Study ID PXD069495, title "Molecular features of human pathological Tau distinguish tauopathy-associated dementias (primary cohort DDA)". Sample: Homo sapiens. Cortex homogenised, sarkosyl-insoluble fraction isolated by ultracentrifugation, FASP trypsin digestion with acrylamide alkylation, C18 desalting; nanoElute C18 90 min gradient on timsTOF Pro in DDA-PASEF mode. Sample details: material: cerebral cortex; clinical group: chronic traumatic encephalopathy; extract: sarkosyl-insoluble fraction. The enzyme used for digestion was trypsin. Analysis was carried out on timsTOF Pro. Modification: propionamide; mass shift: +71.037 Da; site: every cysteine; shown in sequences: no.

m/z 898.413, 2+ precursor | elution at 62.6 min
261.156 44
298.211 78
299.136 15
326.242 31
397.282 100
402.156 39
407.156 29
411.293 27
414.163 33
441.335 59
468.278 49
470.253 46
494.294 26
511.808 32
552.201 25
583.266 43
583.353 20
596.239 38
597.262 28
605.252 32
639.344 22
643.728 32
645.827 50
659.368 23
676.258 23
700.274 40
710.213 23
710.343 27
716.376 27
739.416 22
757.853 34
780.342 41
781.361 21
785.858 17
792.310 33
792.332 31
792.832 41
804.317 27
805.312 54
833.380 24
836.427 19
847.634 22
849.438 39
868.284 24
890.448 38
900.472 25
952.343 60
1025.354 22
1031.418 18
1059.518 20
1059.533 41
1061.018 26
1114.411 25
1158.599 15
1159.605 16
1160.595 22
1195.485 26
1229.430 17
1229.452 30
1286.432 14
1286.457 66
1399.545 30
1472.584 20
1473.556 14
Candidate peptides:
1) VILALGDYM(ox)GATCHAC	99%
PTMs: oxidation on M9
Molecular formula: C76H122N20O24S3
Monoisotopic mass: 1794.8103 Da
Matched intensity: 29%
Backbone bonds with an ion: 8 of 15
Protein match: Eukaryotic initiation factor 4A-II (EIF4A2, Q14240)
Residues: 120-135
Neutral mass: 1794.811 Da
Order taken from the database: V1-I2, Y8-M9, G10-A11, T12-C16
Fragment annotation: 676.258 = y5, 804.317 = y7, 1114.411 = y9, 1229.430 = y10, 1286.457 = y11, 643.728 = y11++, 1399.545 = y12, 700.274 = y12++, 792.332 = y14++, 326.242 = b3, 397.282 = b4, 757.853 = b14-H2O++, 298.211 = internal ILA, 411.293 = internal ILAL, 792.832 = y14++ isotope